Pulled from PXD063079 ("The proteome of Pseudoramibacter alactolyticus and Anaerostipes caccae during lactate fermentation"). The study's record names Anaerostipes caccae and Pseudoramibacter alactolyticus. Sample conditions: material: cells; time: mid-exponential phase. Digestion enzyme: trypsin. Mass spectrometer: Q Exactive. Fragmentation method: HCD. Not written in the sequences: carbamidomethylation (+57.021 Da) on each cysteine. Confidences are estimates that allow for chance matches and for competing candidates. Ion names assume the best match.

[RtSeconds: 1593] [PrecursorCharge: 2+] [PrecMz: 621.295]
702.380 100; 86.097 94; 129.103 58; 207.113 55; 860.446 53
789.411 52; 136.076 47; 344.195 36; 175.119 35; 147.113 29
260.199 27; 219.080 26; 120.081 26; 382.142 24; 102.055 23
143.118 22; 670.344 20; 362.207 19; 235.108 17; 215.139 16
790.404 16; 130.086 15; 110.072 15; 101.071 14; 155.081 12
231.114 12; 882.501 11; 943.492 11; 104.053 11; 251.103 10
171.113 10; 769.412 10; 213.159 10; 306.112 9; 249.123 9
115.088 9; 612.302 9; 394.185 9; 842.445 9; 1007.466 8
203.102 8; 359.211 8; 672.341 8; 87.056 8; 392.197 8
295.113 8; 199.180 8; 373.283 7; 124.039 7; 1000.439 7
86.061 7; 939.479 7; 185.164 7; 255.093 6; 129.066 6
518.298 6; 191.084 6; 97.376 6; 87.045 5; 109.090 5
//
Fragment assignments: 175.119 = y1 +R | 518.298 = y4 +TIE | 702.380 = y6 +PS | 789.411 = y7 +S | 860.446 = y8 +A | 235.108 = b2 +SF | 382.142 = b3 +M(ox) | 842.445 = y8-H2O | 207.113 = a2 | 191.084 = internal M(ox)A-CO | 215.139 = internal TI | 219.080 = internal M(ox)A | 295.113 = internal FM(ox) | 306.112 = internal M(ox)AS | 86.097 = imm L/I | 102.055 = imm E | 104.053 = imm M | 120.081 = imm F
Putative peptide: SFM(ox)ASPSTIER
Certainty: confident
Elemental formula: C52H84N14O19S
Calculated mass: 1240.5758 Da
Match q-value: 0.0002
From protein: Large ribosomal subunit protein uL13 (rplM, B0MGX5)
Residues: 3-13
Taxon: Anaerostipes caccae
Neutral mass: 1240.575 Da
Residues the ladder does not order: S1-F2, P6-S7, T8-E10